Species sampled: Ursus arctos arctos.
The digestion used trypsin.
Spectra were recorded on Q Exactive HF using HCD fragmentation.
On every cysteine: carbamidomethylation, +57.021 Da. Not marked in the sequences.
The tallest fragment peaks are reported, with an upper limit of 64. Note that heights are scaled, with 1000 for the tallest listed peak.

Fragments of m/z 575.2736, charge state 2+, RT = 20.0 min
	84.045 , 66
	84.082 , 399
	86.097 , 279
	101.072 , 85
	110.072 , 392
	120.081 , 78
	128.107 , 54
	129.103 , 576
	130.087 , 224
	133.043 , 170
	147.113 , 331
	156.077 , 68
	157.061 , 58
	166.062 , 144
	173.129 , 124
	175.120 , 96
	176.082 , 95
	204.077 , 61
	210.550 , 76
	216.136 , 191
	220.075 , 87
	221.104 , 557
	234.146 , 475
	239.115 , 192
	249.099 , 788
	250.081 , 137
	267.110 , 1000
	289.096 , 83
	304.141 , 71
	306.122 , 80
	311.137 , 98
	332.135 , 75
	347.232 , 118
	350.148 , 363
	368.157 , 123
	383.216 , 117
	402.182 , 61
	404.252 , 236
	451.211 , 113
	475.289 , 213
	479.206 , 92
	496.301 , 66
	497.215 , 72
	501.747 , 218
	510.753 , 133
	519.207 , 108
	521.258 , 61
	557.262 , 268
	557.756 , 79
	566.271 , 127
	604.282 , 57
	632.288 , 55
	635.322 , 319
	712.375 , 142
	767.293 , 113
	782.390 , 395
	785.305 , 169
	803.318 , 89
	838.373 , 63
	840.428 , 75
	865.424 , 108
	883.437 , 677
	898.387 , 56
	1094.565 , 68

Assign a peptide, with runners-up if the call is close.
EHTFCAGLSK
Posterior probability: 99%

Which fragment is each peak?
imm(E-18) = 84.045, imm(K-17) = 84.082, imm(L/I) = 86.097, imm(H) = 110.072, imm(F) = 120.081, y1-18 = 129.103, y1-17 = 130.087, imm(C(cam)) = 133.043, y1 = 147.113, y2-18 = 216.136, y2 = 234.146, a2 = 239.115, b2-18 = 249.099, b2 = 267.110, CAG internal = 289.096, y3 = 347.232, b3-18 = 350.148, b3 = 368.157, CAGL internal = 402.182, y4 = 404.252, y5 = 475.289, b4-18 = 497.215, y9-18^2 = 501.747, y9^2 = 510.753, prec-18^2 = 566.271, y6 = 635.322, y7 = 782.390, b7-18 = 785.305, b7 = 803.318, y8-18 = 865.424, y8 = 883.437, b8-18 = 898.387

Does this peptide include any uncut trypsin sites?
Zero missed sites.

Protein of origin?
Haptoglobin (A0A452S2W8, Ursus americanus), residues 276 to 285 (other genes whose proteins hold it: 1).